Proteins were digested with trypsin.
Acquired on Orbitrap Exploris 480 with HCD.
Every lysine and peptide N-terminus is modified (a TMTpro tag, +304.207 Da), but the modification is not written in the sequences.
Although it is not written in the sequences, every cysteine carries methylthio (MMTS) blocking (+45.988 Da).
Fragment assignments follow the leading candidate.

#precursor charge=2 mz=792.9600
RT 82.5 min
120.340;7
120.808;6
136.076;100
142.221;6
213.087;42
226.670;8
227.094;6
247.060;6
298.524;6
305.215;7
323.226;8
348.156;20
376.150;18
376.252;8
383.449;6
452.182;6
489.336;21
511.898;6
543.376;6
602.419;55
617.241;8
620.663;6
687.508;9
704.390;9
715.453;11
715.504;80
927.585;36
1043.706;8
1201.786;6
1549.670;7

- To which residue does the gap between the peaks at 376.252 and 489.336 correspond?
  gap=113.084; residue=leucine or isoleucine (L/I); residue mass=113.084

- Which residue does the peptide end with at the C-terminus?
  T, that is, threonine.

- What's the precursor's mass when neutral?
  With 1.00728 as the proton mass, (m/z − 1.00728) × 2 = 1583.905 Da.

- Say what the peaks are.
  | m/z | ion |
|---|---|
| 376.252 | b1+ +A |
| 489.336 | b2+ +L |
| 602.419 | b3+ +L |
| 715.504 | b4+ +L |
| 927.585 | b6+ +PD |
| 687.508 | a4+ |
| 213.087 | int. PD |
| 376.150 | int. PDY |
| 136.076 | immonium Y |
| 305.215 | cleaved tag |

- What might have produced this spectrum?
  1) ALLLPDYYLVT [0.98]

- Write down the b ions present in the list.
  b1, b2, b3, b4 and b6.

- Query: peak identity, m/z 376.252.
  m/z 376.252 is assigned as b1+, that is, the first residue (A), charge 1+.